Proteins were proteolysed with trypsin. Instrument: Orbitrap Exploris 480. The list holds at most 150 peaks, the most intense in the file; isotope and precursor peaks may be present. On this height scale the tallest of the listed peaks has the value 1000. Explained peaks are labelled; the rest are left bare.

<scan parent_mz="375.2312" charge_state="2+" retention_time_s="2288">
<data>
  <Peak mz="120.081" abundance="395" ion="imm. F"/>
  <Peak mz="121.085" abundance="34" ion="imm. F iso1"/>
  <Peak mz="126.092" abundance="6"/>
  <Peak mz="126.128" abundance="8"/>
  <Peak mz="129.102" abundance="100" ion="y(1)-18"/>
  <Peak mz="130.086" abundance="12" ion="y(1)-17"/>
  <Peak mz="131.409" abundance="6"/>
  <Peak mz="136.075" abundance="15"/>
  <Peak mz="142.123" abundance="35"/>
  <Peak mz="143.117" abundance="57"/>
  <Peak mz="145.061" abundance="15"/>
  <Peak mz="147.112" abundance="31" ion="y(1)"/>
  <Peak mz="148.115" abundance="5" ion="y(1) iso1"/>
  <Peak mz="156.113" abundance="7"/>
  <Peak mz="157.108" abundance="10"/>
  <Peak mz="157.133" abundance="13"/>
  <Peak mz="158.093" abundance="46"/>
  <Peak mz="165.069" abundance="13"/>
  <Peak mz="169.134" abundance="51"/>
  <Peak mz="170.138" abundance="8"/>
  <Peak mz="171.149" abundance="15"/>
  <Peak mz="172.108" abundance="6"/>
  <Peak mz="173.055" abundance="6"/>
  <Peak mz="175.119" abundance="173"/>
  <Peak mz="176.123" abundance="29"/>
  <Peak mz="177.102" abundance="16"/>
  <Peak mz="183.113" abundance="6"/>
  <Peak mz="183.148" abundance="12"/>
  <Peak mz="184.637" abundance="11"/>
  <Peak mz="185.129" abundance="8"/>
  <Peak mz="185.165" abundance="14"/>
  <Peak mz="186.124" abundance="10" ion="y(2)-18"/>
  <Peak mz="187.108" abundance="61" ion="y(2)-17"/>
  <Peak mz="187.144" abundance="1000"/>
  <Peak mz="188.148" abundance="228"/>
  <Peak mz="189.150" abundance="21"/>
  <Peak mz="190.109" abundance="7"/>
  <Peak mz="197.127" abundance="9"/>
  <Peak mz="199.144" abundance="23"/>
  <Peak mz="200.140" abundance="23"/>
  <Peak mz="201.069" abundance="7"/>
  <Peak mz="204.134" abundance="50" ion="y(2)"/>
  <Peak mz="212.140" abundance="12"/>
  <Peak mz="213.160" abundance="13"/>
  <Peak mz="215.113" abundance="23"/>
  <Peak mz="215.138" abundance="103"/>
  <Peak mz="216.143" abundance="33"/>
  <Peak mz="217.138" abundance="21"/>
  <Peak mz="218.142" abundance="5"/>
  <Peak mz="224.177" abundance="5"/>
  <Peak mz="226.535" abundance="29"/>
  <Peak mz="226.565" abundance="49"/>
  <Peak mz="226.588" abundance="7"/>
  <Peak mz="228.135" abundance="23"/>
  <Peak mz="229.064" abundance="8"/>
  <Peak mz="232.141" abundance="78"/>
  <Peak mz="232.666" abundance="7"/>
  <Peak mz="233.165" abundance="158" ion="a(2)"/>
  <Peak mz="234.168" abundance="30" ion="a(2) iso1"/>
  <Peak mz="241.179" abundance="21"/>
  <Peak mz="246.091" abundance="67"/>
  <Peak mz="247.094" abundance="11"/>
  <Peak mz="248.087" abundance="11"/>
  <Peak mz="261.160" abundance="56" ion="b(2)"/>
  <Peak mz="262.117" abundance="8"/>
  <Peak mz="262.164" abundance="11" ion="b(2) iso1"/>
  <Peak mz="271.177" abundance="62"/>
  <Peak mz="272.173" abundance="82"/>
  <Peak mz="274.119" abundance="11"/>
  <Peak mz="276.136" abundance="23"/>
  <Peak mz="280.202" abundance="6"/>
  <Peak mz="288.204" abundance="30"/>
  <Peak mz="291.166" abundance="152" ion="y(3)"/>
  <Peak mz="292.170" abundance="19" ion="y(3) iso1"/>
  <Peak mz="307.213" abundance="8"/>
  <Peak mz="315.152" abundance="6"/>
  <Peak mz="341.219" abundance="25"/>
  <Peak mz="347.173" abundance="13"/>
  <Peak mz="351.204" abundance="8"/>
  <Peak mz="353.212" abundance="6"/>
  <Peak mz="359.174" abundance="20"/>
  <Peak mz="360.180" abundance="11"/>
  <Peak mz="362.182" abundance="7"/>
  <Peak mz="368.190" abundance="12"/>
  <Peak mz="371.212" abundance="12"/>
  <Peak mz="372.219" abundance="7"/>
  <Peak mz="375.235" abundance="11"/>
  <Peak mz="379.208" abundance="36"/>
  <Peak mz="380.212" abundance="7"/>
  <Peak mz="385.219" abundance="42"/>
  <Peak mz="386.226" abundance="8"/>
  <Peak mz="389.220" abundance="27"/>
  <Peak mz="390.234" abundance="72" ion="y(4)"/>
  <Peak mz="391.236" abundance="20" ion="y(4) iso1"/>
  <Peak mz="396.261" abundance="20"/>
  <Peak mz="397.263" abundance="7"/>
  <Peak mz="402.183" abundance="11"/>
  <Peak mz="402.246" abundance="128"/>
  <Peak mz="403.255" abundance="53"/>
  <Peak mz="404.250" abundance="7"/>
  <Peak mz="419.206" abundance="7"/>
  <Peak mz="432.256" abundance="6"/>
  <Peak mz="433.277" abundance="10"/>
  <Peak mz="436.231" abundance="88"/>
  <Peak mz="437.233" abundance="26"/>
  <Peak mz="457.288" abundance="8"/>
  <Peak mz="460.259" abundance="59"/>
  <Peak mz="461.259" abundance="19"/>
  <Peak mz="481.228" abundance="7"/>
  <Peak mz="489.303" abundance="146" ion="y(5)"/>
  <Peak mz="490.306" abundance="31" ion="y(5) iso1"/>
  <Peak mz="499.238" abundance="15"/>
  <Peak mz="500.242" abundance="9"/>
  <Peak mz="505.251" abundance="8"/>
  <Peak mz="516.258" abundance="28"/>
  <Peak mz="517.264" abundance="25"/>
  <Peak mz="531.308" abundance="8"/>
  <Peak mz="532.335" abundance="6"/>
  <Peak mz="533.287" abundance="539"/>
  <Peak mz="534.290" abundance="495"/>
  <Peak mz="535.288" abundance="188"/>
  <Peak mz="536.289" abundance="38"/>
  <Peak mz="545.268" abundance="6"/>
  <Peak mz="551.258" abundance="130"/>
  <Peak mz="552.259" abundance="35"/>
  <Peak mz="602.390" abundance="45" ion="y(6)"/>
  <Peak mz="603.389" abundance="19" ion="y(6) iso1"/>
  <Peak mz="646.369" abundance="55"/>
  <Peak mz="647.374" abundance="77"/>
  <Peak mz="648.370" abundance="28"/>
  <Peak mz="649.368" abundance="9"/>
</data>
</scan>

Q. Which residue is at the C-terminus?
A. Lysine, K.

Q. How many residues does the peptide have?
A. It has 7 residues.

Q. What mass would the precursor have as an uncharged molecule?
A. 748.448 Da, i.e. (m/z − 1.00728) × 2.

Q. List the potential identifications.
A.
* FLVVSGK	99%

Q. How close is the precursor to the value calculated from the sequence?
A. The computed m/z is 375.2314; the error is therefore -0.6 ppm.

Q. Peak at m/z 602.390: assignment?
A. m/z 602.390 is identified as y(6), representing the last 6 residues (LVVSGK), charge 1+.

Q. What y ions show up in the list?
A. y1, y2, y3, y4, y5 and y6.

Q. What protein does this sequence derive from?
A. WxcM-like protein,NAD dependent epimerase/dehydratase family protein (Ferpe_0105, H9U9S4), residues 297 to 303.